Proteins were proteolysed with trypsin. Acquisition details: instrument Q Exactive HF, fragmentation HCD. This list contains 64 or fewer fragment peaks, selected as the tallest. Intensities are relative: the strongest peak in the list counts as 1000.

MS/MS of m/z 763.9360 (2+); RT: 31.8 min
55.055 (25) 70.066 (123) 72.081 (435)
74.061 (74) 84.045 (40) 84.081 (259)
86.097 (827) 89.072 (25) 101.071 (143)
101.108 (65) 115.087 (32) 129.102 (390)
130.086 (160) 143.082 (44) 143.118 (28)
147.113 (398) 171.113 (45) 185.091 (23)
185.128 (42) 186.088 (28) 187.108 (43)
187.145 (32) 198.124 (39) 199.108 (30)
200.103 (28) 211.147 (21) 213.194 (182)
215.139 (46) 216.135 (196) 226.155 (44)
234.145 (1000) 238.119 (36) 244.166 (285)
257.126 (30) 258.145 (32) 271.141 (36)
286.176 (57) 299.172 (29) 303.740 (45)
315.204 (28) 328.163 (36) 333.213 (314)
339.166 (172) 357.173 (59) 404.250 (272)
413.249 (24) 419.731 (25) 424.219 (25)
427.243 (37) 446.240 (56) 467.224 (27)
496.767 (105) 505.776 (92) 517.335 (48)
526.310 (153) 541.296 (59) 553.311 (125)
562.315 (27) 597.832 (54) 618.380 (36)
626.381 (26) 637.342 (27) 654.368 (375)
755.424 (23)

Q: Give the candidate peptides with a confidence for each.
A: RAQAVQPSATLAVSK [0.99]

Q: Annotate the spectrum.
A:
y2	234.15
immonium L/I	86.10
immonium V	72.08
y1	147.11
y1-H2O	129.10
b6	654.37
y3	333.21
y4	404.25
immonium K-NH3	84.08
y2-H2O	216.14
y1-NH3	130.09
b5	526.31
immonium Q	101.07
b11-H2O^2+	553.31
immonium P	70.07
b10-H2O^2+	496.77
b10^2+	505.78
immonium T	74.06
immonium K	101.11
int(PSATLA)	541.30
int(ATL)	286.18
b9-H2O^2+	446.24
b12^2+	597.83
y5	517.34
int(TL)	215.14
int(AV)	171.11
int(VS)	187.11
int(LA)	185.13
immonium Q-NH3	84.05
b4	427.24
y6	618.38
int(AQA)	271.14
int(TL-CO)	187.15
int(AVS)	258.15
int(QAV)	299.17
int(AV-CO)	143.12
int(AQ)	200.10
y3-H2O	315.20
b6-NH3	637.34
b11^2+	562.32
b8^2+	419.73
prec-NH3^2+	755.42
int(PS)	185.09

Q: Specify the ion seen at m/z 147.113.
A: The ion observed at m/z 147.113 is y1. It represents the last residue (K), charge 1+.